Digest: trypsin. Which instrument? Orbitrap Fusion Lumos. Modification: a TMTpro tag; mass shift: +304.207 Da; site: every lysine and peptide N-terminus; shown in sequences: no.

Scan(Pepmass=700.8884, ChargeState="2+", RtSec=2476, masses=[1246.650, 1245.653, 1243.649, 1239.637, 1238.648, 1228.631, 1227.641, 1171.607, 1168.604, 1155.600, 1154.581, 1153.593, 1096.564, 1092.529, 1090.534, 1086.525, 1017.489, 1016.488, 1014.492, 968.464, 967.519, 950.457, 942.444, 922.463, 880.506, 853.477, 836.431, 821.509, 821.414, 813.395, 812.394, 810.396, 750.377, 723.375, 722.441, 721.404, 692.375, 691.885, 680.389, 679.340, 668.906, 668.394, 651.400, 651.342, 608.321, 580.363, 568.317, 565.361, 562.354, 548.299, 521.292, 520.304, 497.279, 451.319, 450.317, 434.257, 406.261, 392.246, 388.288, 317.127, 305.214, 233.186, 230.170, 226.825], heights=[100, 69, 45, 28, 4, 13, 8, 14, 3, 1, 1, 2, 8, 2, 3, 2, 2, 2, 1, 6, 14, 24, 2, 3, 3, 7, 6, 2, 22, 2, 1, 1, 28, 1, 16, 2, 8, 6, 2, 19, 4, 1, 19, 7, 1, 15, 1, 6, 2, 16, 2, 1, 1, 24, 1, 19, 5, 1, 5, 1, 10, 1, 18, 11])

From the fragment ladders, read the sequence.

The precursor has m/z 700.8884 and charge 2+, which gives a neutral mass of 1399.762 Da.

y ladder, starting at 19.018 for water plus a proton, read from the C-terminus:
y1 451.319: +432.301 = K(+304.21)
y2 580.363: +129.044 = E
y3 651.400: +71.037 = A
y4 722.441: +71.041 = A
y5 853.477: +131.036 = M
y6 967.519: +114.042 = N
What is left from the last y ion to MH+: 433.25 = E with the terminal +304.21

Reading the b ions from the N-terminus, with a proton (1.007) as the start:
b1 434.257: +433.250 = E with the terminal +304.21
b2 548.299: +114.042 = N
b3 679.340: +131.041 = M
b4 750.377: +71.037 = A
b5 821.414: +71.037 = A
b6 950.457: +129.043 = E
What remains between the final b ion and the whole peptide (MH+, less water)? 432.30 = K(+304.21)

For the matched peptide, ENMAAEK, the calculated mass is 1399.763 Da.

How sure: 99%
Fragment ions:
ion	m/z
y1	451.319
y2	580.363
y3	651.400
y4	722.441
y5	853.477
y6	967.519
b1	434.257
b2	548.299
b3	679.340
b4	750.377
b5	821.414
b6	950.457
y2-H2O	562.354
a1	406.261
a2	520.304
a3	651.342
a6	922.463
precursor-H2O 2+	691.885
precursor-NH3 2+	692.375
internal-NMA	317.127
intact tag	305.214